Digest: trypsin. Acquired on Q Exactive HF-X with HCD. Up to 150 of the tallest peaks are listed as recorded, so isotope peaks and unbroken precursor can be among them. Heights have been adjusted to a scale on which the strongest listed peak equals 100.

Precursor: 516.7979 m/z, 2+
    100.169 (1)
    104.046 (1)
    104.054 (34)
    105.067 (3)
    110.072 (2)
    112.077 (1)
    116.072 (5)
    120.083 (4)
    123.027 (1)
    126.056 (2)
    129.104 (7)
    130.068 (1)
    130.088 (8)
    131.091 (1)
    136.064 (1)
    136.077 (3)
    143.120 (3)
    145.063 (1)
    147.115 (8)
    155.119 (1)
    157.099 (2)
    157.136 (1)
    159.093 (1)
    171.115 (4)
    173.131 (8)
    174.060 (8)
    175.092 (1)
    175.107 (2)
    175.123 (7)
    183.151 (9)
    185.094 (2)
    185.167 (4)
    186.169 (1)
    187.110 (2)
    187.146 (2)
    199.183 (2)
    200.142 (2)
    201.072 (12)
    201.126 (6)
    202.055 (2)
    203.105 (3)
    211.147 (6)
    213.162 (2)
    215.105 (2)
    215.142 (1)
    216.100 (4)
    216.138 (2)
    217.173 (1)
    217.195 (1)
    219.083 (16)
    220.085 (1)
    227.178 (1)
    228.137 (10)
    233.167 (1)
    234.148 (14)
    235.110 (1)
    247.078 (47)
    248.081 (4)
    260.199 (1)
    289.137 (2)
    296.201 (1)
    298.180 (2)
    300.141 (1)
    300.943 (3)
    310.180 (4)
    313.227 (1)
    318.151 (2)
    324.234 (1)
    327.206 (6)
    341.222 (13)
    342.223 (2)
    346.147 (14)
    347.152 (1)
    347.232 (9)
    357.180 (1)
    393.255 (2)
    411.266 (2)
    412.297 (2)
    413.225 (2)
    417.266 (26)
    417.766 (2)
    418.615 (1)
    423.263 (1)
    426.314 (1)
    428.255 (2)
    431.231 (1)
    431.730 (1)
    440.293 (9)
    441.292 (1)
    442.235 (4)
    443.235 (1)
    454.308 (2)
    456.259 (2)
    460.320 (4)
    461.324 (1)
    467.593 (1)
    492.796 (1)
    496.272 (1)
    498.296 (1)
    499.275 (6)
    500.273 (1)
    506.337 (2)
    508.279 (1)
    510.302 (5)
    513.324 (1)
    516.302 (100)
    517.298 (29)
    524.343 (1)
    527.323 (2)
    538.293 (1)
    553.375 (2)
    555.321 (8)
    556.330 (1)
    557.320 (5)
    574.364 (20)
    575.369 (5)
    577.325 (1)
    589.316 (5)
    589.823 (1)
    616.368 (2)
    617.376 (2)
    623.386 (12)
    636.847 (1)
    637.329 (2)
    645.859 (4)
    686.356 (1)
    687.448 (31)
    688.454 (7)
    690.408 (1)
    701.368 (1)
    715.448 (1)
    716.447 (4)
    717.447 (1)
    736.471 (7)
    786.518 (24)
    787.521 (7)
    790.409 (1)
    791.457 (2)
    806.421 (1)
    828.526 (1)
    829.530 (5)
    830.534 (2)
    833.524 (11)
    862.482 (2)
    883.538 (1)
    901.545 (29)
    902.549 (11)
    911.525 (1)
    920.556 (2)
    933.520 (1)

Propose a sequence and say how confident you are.
MDVINLISK
Certainty: 0.99

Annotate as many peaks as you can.
| m/z | ion |
|---|---|
| 247.078 | b2 |
| 104.054 | imm(M) |
| 687.448 | y6 |
| 901.545 | y8 |
| 786.518 | y7 |
| 574.364 | y5 |
| 219.083 | a2 |
| 234.148 | y2 |
| 346.147 | b3 |
| 341.222 | int(INL) |
| 902.549 | y8 M+1 |
| 228.137 | int(IN) |
| 347.232 | y3 |
| 440.293 | int(VINL) |
| 147.115 | y1 |
| 130.088 | y1-NH3 |
| 129.104 | y1-H2O |
| 688.454 | y6 M+1 |
| 787.521 | y7 M+1 |
| 327.206 | int(VIN) |
| 575.369 | y5 M+1 |
| 185.167 | int(VI-CO) |
| 442.235 | int(DVIN) |
| 460.320 | y4 |
| 248.081 | b2 M+1 |
| 216.138 | y2-H2O |
| 213.162 | int(VI) |
| 187.110 | int(DV-CO) |
| 200.142 | int(IN-CO) |
| 199.183 | int(LI-CO) |
| 318.151 | a3 |
| 428.255 | int(NLIS) |
| 215.105 | int(DV) |
| 342.223 | int(INL) M+1 |
| 454.308 | int(INLI) |
| 883.538 | y8-H2O |
| 461.324 | y4 M+1 |
| 686.356 | b6 |
| 227.178 | int(LI) |
| 443.235 | int(DVIN) M+1 |
| 347.152 | b3 M+1 |
| 441.292 | int(VINL) M+1 |
| 220.085 | a2 M+1 |
| 186.169 | int(VI-CO) M+1 |
| 131.091 | y1-NH3 M+1 |
Probable co-eluting peptide: LSPLLSIYK [z=2] - b2 201.126, b3 298.180, y2 310.180, b4 411.266, y3 423.263, y4 510.302, y5 623.386, y6 736.471, y7 833.524, y8 920.556